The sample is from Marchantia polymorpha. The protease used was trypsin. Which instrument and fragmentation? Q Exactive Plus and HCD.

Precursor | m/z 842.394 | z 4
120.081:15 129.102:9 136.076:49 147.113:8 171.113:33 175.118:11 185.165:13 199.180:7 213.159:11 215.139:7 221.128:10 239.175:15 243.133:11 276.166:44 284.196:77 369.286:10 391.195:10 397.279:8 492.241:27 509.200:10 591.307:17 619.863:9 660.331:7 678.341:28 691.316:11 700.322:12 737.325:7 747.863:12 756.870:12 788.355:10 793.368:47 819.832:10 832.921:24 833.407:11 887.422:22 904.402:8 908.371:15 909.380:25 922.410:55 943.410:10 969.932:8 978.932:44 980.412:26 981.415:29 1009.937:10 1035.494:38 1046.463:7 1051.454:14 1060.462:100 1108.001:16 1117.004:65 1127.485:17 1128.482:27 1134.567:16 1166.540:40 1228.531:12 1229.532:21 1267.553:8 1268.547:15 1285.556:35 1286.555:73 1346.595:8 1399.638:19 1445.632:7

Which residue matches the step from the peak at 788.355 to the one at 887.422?
Here the gap is 99.067, a match for valine (V) with its residue mass of 99.068.

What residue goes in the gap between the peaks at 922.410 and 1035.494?
Measured gap 113.084 versus residue mass 113.084: a match to leucine or isoleucine (L/I).

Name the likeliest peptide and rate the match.
ESTYVHAVPDSDSREPDAYIVLEDSVTDTR
Assignment confidence: confident

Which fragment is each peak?
y1+ (175.118) | y2+ (276.166) | y3+ (391.195) | y4+ (492.241) | y5+ (591.307) | y6+ (678.341) | y7+ (793.368) | y8+ (922.410) | y9+ (1035.494) | y10+ (1134.567) | y17+++ (660.331) | b7+ (788.355) | b8+ (887.422) | b17++ (943.410) | b18++ (978.932) | b19++ (1060.462) | b20++ (1117.004) | b21++ (1166.540) | y8-H2O+ (904.402) | b18-H2O++ (969.932) | b19-H2O++ (1051.454) | b20-H2O++ (1108.001) | internal IV-CO (185.165) | internal IV (213.159) | internal LE-CO (215.139) | internal LE (243.133) | imm(Y) (136.076)
Another precursor seems to contribute: VALLGTFAGDNLSC[+57.0215]DK, charge 2, m/z 840.92; its peaks: y1+ (147.113) | b2+ (171.113) | b3+ (284.196) | b4+ (397.279) | y4+ (509.200) | y8+ (908.371)